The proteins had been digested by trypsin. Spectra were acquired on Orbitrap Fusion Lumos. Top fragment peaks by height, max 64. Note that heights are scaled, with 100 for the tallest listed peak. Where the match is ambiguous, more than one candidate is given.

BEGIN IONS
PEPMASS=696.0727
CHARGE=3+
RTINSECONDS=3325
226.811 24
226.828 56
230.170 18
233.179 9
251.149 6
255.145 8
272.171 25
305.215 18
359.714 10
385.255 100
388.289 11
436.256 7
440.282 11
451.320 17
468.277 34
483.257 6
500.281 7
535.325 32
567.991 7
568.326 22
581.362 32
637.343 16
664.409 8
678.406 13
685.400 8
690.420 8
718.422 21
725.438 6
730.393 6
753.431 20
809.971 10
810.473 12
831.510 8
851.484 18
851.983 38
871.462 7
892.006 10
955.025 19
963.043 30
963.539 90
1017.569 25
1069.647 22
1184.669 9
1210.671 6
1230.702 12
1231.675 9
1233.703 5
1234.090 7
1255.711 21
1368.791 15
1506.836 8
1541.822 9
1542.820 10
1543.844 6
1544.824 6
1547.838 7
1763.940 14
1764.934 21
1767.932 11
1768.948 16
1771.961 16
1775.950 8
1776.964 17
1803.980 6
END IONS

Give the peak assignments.
272.171 → y_2
385.255 → y_3
500.281 → y_4
637.343 → y_5
1069.647 → y_6
535.325 → y_6++
1184.669 → y_7
1255.711 → y_8
1368.791 → y_9
753.431 → y_10++
809.971 → y_11++
468.277 → b_1
581.362 → b_2
718.422 → b_3
359.714 → b_3++
831.510 → b_4
1017.569 → b_6
725.438 → b_7++
851.484 → b_9++
255.145 → y_2-NH3
483.257 → y_4-NH3
440.282 → a_1
690.420 → a_3
251.149 → internal-LH
685.400 → internal-DK(tmtpro)H
305.215 → cleaved tag
810.473 → y_11++ isotope

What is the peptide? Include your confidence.
1) (tmtpro)-YLHLADK(tmtpro)HDLPR (99%)

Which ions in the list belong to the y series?
y2, y3, y4, y5, y6, y7, y8, y9, y10 and y11.

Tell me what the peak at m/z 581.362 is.
That peak, m/z 581.362, is b_2: the first 2 residues (YL), charge 1+.

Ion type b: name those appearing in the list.
b1, b2, b3, b4, b6, b7 and b9.

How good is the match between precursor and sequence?
Compared with the calculated m/z (696.0733), the error amounts to -0.8 ppm.